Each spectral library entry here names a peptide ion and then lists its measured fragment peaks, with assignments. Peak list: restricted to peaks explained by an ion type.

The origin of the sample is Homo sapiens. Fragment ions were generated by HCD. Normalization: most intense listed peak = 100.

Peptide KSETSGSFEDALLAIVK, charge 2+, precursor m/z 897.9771
129.102 [100][y1-H2O]  147.113 [53][y1]  246.181 [63][y2]
345.177 [24][b3]  359.265 [34][y3]  430.302 [47][y4]
543.384 [23][y5]  570.245 [26][b11(2+)]  626.787 [36][b12(2+)]
674.327 [20][b13-H2O(2+)]  683.329 [43][b13(2+)]  709.842 [24][b14-H2O(2+)]
718.846 [42][b14(2+)]  727.504 [35][y7]  888.972 [52][prec-H2O(2+)]
971.582 [24][y9]  1068.444 [27][b10]  1139.475 [41][b11]
1205.673 [23][y11]  1252.569 [57][b12]  1262.714 [38][y12]
1349.728 [37][y13]  1365.655 [21][b13]  1436.693 [56][b14]
1549.777 [34][b15]
Match confidence: very strong, 99%